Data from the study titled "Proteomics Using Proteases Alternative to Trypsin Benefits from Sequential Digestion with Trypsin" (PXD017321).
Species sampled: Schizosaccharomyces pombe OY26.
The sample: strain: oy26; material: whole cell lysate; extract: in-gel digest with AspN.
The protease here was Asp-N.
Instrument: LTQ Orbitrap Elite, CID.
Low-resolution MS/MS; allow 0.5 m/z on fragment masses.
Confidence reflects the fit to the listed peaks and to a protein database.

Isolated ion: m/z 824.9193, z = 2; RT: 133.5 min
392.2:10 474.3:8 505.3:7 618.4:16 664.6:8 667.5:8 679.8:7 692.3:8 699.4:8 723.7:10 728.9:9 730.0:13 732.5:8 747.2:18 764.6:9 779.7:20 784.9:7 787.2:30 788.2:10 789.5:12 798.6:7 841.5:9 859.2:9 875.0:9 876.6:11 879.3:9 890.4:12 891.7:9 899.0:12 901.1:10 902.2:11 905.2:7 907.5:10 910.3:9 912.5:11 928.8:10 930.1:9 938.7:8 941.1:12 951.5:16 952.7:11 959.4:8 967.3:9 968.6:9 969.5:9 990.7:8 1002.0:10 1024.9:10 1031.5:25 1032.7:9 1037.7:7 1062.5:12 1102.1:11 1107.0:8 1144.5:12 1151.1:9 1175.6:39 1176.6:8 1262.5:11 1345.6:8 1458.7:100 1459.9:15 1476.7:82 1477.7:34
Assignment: DYLLIEEDALSTLPG (0.99)
PTMs: none
Formula: C74H117N15O27
Calculated monoisotopic mass: 1647.8243 Da
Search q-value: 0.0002
Protein match: Mitochondrial import inner membrane translocase subunit tim23 (tim23, Q9USM7)
Protein positions: 55-69
Observed mass: 1647.824 Da
Peak assignments:
392.2 b3
474.3 y5
505.3 b4
618.4 b5
747.2 b6
876.6 b7
902.2 y9
1031.5 y10
1062.5 b9
1144.5 y11
1175.6 b10
1176.6 b10 isotope
1262.5 b11
1345.6 b12-H2O
1458.7 b13-H2O
1459.9 b13-H2O isotope
1476.7 b13
1477.7 b13 isotope